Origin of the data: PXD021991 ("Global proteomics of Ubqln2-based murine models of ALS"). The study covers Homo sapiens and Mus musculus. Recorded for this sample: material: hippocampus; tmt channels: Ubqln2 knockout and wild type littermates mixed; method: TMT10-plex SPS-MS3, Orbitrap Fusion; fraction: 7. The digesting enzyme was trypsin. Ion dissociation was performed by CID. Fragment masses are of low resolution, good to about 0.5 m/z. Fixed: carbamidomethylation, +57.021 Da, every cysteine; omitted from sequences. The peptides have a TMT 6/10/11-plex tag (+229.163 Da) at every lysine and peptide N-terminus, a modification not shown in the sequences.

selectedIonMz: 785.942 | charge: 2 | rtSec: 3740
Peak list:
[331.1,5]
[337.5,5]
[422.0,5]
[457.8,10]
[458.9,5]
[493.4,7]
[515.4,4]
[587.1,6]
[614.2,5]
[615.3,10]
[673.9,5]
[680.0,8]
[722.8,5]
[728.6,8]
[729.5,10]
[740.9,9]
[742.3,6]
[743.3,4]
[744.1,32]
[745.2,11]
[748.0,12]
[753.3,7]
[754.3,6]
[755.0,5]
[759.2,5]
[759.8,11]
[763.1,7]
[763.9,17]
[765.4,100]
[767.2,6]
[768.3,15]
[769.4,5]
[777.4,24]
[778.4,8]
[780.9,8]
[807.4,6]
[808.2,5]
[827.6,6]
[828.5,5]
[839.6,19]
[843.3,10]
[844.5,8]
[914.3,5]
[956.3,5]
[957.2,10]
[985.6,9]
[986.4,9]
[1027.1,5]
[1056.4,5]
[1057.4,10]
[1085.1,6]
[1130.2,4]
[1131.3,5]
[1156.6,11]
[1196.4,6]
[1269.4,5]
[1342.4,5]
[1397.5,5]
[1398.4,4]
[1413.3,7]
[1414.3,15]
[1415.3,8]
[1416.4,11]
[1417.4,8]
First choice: EQQEVAAAVIQR [high, 98%]
Modified residues: only the fixed ones
Theoretical neutral mass: 1569.8678 Da
Backbone bonds with an ion: 5 of 11
Precursor neutral mass: 1569.869 Da
Peak identities: [(515.4, "y4"), (827.6, "y8"), (615.3, "b3"), (744.1, "b4"), (843.3, "b5"), (985.6, "b7"), (1056.4, "b8"), (331.1, "a1"), (745.2, "b4 M+1")]